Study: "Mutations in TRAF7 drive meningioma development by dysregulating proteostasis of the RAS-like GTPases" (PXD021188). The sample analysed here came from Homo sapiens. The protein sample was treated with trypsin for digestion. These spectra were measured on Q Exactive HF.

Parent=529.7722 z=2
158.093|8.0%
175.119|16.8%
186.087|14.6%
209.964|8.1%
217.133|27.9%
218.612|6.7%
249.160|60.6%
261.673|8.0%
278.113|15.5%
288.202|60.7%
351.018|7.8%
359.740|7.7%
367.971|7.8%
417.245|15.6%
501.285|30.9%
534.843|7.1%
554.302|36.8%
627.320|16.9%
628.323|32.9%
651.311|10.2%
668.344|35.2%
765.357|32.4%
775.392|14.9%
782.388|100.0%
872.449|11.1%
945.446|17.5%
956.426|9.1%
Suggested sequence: LYNNHEIR
Est. probability: 99%
Modifications: none
Formula: C46H71N15O14
Theoretical neutral mass: 1057.5305 Da
Explained intensity: 66%
Backbone bonds with an ion: 7 of 7
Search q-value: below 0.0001
Protein: Heterogeneous nuclear ribonucleoprotein Q (SYNCRIP, O60506)
Location: 222-229
Taxon: Homo sapiens
Observed mass: 1057.530 Da
Fragment annotation: y1-NH3 at 158.093, y1 at 175.119, a2 at 249.160, int. YN at 278.113, y2 at 288.202, y3 at 417.245, y4 at 554.302, y5-NH3 at 651.311, y5 at 668.344, y6-NH3 at 765.357, y6 at 782.388, y7 at 945.446